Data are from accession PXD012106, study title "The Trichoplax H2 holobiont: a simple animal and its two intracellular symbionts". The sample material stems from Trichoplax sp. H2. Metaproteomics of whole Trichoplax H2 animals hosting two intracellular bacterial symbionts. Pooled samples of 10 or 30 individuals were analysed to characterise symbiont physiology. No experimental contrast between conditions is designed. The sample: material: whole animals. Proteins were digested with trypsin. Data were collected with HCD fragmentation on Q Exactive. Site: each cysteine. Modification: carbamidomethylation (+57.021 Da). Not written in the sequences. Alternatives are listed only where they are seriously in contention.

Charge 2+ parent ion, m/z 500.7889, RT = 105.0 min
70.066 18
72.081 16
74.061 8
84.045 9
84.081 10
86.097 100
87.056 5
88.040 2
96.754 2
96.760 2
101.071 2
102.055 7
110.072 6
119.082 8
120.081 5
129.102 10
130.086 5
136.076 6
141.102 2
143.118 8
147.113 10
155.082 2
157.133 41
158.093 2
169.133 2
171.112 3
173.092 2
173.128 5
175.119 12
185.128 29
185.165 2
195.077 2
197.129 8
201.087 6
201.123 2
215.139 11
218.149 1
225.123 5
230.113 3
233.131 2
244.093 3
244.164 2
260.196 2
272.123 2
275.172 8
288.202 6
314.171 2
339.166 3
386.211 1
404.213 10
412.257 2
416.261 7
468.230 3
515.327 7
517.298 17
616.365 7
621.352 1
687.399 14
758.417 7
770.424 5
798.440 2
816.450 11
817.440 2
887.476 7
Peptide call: LAEAVIEGAK - confident
Modified residues: none | Molecular formula: C44H77N11O15 | Calculated mass: 999.5601 Da | Intensity explained: 66% | Bonds covered: 9 of 9 | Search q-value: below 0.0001 | Precursor neutral mass: 999.563 Da | Order taken from the database: none
Matched peaks: 72.081: imm V | 84.045: imm E-H2O | 84.081: imm K-NH3 | 86.097: imm L/I | 102.055: imm E | 129.102: y1-H2O+ | 130.086: y1-NH3+ | 143.118: int. AV-CO | 147.113: y1+ | 157.133: a2+ | 171.112: int. AV | 173.092: int. AE-CO | 185.128: b2+ | 201.087: int. AE | 201.123: y2-NH3+ | 218.149: y2+ | 272.123: int. AEA | 275.172: y3+ | 314.171: b3+ | 404.213: y4+ | 517.298: y5+ | 616.365: y6+ | 687.399: y7+ | 798.440: y8-H2O+ | 816.450: y8+ | 887.476: y9+